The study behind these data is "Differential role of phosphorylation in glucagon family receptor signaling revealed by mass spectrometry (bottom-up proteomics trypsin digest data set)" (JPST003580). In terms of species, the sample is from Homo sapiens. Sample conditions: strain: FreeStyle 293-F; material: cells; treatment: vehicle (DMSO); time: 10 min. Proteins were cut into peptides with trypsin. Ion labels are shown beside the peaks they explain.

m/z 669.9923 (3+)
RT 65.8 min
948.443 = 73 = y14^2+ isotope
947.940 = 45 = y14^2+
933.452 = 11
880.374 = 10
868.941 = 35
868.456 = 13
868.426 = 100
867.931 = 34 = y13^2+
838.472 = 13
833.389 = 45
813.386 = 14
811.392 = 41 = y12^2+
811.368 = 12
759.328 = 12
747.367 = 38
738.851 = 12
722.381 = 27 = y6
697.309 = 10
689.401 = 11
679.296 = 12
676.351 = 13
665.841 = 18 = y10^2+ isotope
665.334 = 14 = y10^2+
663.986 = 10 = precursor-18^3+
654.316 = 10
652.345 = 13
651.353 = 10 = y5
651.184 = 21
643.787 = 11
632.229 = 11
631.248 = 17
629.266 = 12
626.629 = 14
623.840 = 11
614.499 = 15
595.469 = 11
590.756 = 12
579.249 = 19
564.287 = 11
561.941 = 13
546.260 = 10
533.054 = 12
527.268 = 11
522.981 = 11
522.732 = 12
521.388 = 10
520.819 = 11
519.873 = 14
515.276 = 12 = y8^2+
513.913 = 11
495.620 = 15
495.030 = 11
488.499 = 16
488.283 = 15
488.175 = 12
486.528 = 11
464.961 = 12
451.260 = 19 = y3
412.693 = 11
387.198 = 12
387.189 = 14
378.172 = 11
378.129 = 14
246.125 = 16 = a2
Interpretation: IC[+57.0215]LEYWNH[+57.0215]LAAELYR
Assignment confidence: 75%